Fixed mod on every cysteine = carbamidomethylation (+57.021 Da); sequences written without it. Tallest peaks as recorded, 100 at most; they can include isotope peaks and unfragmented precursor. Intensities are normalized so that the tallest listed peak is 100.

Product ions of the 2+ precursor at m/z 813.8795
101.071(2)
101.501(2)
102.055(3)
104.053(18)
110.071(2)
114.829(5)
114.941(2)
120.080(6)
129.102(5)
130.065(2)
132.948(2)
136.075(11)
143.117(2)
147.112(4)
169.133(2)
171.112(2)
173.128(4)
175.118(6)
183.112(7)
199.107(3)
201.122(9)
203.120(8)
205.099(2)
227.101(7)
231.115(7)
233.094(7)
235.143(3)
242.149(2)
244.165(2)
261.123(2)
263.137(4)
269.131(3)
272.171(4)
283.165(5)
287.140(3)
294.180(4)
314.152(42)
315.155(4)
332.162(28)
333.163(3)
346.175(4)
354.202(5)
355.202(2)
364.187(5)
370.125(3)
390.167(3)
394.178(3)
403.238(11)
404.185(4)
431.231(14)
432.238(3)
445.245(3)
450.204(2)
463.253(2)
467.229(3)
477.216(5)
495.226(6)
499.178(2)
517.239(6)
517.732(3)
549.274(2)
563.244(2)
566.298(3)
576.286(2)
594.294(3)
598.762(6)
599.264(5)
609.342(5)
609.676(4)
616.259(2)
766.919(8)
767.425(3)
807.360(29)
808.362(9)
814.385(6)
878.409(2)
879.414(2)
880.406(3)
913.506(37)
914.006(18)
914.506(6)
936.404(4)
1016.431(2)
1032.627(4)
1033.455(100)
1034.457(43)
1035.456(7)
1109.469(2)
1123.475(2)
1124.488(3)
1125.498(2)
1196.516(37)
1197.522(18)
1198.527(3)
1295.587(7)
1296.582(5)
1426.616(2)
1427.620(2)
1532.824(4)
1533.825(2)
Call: VTMVYPEPFCMPR (very high, 99%)
Modifications: only the fixed ones
Chemical formula: C73H111N17O19S3
Precursor mass error: +2.5 ppm
Share of listed intensity explained: 71%
Observed mass: 1625.744 Da
Assignments: 1033.455 y8+, 1034.457 y8+ M+1, 314.152 b3-H2O+, 1196.516 y9+, 807.360 y6+, 332.162 b3+, 104.053 imm(M), 1197.522 y9+ M+1, 431.231 b4+, 136.075 imm(Y), 403.238 a4+, 808.362 y6+ M+1, 201.122 b2+, 203.120 int. MV-CO, 231.115 int. MV, 227.101 int. PE, 183.112 b2-H2O+, 1295.587 y10+, 1035.456 y8+ M+2, 233.094 int. TM, 120.080 imm(F), 598.762 y9++, 175.118 y1+, 495.226 int. TMVY, 599.264 y9++ M+1, 1296.582 y10+ M+1, 272.171 y2+, 173.128 a2+, 263.137 int. VY, 404.185 y6++, 936.404 y7+, 315.155 b3-H2O+ M+1, 235.143 int. VY-CO, 333.163 b3+ M+1, 566.298 a5+, 594.294 b5+, 432.238 b4+ M+1, 199.107 int. PE-CO, 394.178 int. MVY, 1198.527 y9+ M+2, 102.055 imm(E), 390.167 int. YPE, 205.099 int. TM-CO, 576.286 b5-H2O+, 563.244 y4+, 1426.616 y11+, 1427.620 y11+ M+1, 1016.431 y8-NH3+, 261.123 int. YP

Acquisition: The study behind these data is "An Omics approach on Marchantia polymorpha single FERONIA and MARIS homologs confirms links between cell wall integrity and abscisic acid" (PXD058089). The specimen is from Marchantia polymorpha. Experimental condition: run type: fraction series; material: thallus with rhizoids; pooled conditions: Tak-1, Tak-2, Mpfer-1, Mpmri-1; extract: strong cation exchange fractionation; fraction: SCX fraction 8. Digestion of the proteins employed trypsin. Fragmentation by HCD; spectra measured on Q Exactive Plus.